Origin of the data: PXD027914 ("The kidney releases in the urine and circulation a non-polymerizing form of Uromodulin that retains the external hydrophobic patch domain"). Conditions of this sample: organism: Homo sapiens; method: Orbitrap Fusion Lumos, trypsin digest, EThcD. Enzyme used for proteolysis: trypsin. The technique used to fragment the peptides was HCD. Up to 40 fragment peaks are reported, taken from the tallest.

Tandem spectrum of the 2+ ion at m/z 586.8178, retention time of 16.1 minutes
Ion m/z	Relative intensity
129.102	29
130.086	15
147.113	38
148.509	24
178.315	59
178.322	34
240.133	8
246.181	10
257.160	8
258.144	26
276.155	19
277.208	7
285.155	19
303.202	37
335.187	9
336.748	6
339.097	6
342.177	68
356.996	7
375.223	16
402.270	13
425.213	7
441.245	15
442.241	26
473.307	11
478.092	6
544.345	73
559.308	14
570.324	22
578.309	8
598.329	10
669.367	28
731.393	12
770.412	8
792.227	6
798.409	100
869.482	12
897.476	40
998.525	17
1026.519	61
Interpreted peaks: 798.409 [b8], 1026.519 [b10], 897.476 [b9], 147.113 [y1], 129.102 [y1-H2O], 669.367 [b7], 258.144 [y2-H2O], 442.241 [b4], 276.155 [y2], 998.525 [a10], 375.223 [y3], 130.086 [y1-NH3], 731.393 [y7], 869.482 [a9], 598.329 [b6], 335.187 [b7 2+], 770.412 [a8], 578.309 [parent-NH3 2+], 425.213 [b4-NH3]
Candidate: RAVDVGAEVEK
Match probability: 0.99
PTMs: none | Formula: C49H85N15O18 | Error: +1.1 ppm | Share of listed intensity explained: 51% | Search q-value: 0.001 | Residues the ladder does not order: R1-D4, V5-G6